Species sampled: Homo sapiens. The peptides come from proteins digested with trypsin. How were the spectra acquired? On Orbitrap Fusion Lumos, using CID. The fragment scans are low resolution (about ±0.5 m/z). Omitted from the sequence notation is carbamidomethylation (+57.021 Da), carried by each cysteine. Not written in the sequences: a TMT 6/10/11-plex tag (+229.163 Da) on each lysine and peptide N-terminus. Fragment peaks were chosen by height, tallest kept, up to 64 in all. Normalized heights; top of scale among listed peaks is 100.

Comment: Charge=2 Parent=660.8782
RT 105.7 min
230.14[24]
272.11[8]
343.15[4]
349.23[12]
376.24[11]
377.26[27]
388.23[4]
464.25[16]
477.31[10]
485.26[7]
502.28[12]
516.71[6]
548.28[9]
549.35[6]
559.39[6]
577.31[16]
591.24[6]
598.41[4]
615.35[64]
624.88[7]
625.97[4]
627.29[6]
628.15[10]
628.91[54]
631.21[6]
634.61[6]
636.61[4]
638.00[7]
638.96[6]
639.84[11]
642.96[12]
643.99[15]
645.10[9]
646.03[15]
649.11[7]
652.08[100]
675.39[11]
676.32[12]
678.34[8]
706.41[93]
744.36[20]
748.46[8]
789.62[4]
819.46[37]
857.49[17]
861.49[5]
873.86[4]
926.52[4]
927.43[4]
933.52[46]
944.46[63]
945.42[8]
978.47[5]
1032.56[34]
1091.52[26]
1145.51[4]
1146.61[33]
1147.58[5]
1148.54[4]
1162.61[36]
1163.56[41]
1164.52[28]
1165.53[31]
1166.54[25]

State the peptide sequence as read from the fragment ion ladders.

The 2+ precursor ion, m/z 660.8782, has neutral mass 1319.742 Da.

y ions: C-terminus first, starting mass water plus a proton (19.018):
y ion 388.23: +369.21 = residues left unassigned
y ion 502.28: +114.05 = N
y ion 615.35: +113.07 = L/I
y ion 744.36: +129.01 = E
y ion 857.49: +113.13 = L/I
y ion 944.46: +86.97 = S
From: last y ion; to: whole peptide (MH+); difference: 376.29 = F with the terminal +229.16

b ladder from the N-terminus, baseline proton = 1.007:
b1 377.26: +376.25 = F with the terminal +229.16
b2 464.25: +86.99 = S
b3 577.31: +113.06 = L/I
b4 706.41: +129.10 = E
b5 819.46: +113.05 = L/I
b6 933.52: +114.06 = N
b7 1032.56: +99.04 = V
b8 1146.61: +114.05 = N
Mass difference, last b ion to MH+ minus H2O: 156.13 = R

Peptide: FSLEINVNR | calculated mass: 1319.740 Da. Caveat: nothing in these steps tells L from I.

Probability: 0.99
Labelled peaks:
652.08 → precursor-H2O^2
706.41 → b4
615.35 → y5
944.46 → y8
933.52 → b6
819.46 → b5
1032.56 → b7
1146.61 → b8
377.26 → b1
744.36 → y6
857.49 → y7
577.31 → b3
464.25 → b2
349.23 → a1
502.28 → y4
272.11 → y2-NH3
945.42 → y8 13C
678.34 → a4
485.26 → y4-NH3
559.39 → b3-H2O
1147.58 → b8 13C
598.41 → y5-NH3
388.23 → y3
926.52 → y8-H2O